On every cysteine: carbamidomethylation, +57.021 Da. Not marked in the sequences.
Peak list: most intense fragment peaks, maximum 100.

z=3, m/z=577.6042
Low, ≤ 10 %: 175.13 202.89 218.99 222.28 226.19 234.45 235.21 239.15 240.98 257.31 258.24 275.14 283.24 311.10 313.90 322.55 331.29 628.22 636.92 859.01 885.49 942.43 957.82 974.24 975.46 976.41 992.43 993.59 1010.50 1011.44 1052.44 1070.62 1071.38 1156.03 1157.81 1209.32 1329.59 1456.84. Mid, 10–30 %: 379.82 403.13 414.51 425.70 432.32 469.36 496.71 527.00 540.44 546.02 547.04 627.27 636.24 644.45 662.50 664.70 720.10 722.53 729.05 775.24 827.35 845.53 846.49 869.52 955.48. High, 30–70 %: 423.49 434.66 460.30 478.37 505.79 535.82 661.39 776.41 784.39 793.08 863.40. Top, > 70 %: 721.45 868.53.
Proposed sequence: KQETAYFSDSNGQQK - high, 99%
PTMs: none; Error: +0.0 ppm; Backbone bonds with an ion: 7 of 14; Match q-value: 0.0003; From protein: Heme-based aerotactic transducer HemAT (hemAT, O07621); Position in protein: 8-22; Observed mass: 1729.791 Da; Order not shown by the fragments: K1-Y6, S10-N11, G12-Q13
Fragment matches: {"y2": 275.14, "y4": 460.30, "y6": 661.39, "y6++": 331.29, "y7": 776.41, "y8": 863.40, "y8++": 432.32, "y9": 1010.50, "y9++": 505.79, "b6": 721.45, "b7": 868.53, "b7++": 434.66, "b8": 955.48, "b8++": 478.37, "b9": 1070.62, "b9++": 535.82, "b11++": 636.24, "b14++": 793.08, "y7-H2O++": 379.82, "y8-H2O++": 423.49, "y9-H2O++": 496.71, "b2-H2O": 239.15, "b7-H2O++": 425.70, "b9-H2O++": 527.00, "b11-H2O++": 627.27, "b13-H2O++": 720.10, "b8-H2O++ or b4-H2O": 469.36, "b13++ or y13-H2O++": 729.05, "y6 isotope": 662.50, "b6 isotope": 722.53, "b7 isotope": 869.52, "y9 isotope": 1011.44}

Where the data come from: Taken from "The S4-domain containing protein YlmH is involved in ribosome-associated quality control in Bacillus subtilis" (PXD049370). Taxon: Bacillus subtilis subsp. subtilis str. 168. The study looks for new ribosome rescue factors in Bacillus subtilis and identifies YlmH as a ribosome-associated quality control factor. Proteomics of anti-FLAG pull-downs (YlmH-FLAG, other tagged proteins and an untagged control) confirmed that YlmH co-purifies with 50S ribosomal subunit proteins. Sample details: strain: 168; material: cells; medium: LB; extract: anti-FLAG affinity pull-down, in-gel tryptic digest. The digesting enzyme was trypsin. Acquisition was done on Q Exactive Plus. Expect fragment mass errors of up to 0.5 m/z.